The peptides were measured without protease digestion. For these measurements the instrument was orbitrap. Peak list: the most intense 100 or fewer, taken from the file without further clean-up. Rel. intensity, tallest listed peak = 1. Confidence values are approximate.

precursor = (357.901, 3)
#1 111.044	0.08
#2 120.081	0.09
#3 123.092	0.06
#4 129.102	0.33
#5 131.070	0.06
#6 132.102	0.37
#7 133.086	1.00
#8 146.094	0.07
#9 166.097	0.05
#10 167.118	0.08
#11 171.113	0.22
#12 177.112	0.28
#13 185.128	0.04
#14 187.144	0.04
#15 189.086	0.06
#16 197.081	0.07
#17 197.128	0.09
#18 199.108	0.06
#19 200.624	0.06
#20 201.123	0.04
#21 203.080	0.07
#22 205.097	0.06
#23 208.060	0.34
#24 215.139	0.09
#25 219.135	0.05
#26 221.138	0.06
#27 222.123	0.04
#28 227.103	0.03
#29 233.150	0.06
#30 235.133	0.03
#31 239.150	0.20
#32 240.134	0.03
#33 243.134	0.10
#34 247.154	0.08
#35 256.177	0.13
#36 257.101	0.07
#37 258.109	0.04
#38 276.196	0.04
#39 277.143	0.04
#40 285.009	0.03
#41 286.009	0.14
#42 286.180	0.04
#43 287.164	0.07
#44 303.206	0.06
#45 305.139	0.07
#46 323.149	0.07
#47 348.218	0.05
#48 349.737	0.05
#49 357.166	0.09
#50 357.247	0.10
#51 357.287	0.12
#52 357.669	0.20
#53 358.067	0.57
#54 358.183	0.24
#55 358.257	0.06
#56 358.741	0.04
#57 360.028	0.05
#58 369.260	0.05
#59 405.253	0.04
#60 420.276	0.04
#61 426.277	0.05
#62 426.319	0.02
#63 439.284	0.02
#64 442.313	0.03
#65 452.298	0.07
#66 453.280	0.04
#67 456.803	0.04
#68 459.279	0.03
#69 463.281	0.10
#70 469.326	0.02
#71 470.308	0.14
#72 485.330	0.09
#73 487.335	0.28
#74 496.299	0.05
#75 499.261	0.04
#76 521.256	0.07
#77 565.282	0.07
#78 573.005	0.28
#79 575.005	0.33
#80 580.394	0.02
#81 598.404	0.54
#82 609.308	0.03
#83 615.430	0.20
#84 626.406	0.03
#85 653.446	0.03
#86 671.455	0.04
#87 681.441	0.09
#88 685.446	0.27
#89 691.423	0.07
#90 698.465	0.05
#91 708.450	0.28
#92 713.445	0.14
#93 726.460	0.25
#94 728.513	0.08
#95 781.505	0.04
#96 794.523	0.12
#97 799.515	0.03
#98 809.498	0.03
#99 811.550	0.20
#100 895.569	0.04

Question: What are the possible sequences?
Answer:
* VRITKQLTL (99%)

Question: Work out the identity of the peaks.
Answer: 598.404 b_5; 132.102 y_1; 708.450 b_6-H2O; 726.460 b_6; 239.150 b_2-NH3; 470.308 b_4; 256.177 b_2; 215.139 y_2-H2O; 120.081 b_2-NH3^2; 452.298 b_4-H2O; 233.150 y_2; 698.465 a_6; 369.260 b_3; 420.276 b_7^2; 453.280 b_4-NH3; 442.313 a_4; 580.394 b_5-H2O

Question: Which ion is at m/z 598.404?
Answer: What appears at m/z 598.404 is b_5, namely the first 5 residues (VRITK), charge 1+.

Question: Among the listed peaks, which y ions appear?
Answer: y1 and y2.